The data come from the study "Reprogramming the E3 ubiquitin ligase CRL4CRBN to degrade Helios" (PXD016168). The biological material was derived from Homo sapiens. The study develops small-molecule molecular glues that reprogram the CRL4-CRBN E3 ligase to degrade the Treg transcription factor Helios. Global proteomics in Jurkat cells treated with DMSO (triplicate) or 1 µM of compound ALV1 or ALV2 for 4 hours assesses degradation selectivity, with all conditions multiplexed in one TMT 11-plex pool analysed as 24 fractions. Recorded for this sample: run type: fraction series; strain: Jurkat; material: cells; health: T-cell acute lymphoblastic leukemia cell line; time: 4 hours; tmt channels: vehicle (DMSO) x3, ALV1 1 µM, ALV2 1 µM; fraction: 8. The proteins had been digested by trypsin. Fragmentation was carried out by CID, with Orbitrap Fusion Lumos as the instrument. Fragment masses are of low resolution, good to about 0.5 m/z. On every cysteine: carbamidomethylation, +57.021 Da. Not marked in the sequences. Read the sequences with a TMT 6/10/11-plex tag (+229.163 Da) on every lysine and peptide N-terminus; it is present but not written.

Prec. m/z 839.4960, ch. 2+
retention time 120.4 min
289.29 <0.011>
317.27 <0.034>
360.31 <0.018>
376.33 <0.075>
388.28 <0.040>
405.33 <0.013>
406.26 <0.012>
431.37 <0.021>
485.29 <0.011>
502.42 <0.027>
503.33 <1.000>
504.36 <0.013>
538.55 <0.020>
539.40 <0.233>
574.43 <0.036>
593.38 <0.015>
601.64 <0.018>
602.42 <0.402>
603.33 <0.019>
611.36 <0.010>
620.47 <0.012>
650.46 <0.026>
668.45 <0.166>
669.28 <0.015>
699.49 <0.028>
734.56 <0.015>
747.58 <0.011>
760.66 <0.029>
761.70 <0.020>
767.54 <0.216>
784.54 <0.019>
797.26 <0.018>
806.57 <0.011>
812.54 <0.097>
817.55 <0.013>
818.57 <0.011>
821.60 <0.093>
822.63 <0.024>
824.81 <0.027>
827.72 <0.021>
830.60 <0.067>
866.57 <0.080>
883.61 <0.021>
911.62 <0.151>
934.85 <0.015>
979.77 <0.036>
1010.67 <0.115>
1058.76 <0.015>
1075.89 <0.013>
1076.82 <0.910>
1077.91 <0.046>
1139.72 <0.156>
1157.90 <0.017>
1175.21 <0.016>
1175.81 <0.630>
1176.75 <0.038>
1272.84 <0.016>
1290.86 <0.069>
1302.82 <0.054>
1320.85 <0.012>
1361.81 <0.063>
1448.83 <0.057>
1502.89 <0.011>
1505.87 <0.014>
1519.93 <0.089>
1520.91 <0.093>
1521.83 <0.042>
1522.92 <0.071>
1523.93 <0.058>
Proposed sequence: SADVPLVVEYK
Estimated confidence: almost certain, 99%
PTMs: only the fixed ones
Formula: C72[13C]8H130N14[15N]2O22
Monoisotopic mass: 1676.9755 Da
Bonds covered: 10 of 10
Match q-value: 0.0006
Source protein: Proliferating cell nuclear antigen (PCNA, P12004)
Residues: 230-240
Observed mass: 1676.977 Da
Peptide ends: one end was not made by the enzyme
Peaks accounted for:
503.33 b3
1076.82 y7
1175.81 y8
602.42 b4
539.40 y2
767.54 y4
668.45 y3
1139.72 b9
911.62 b7
1010.67 b8
812.54 b6
866.57 y5
376.33 y1
1290.86 y9
830.60 p-H2O 2+
1361.81 y10
1302.82 b10
1077.91 y7 13C
388.28 b2
1176.75 y8 13C
574.43 a4
979.77 y6
317.27 b1
699.49 b5
650.46 y3-H2O
883.61 a7
603.33 b4 13C
669.28 y3 13C
504.36 b3 13C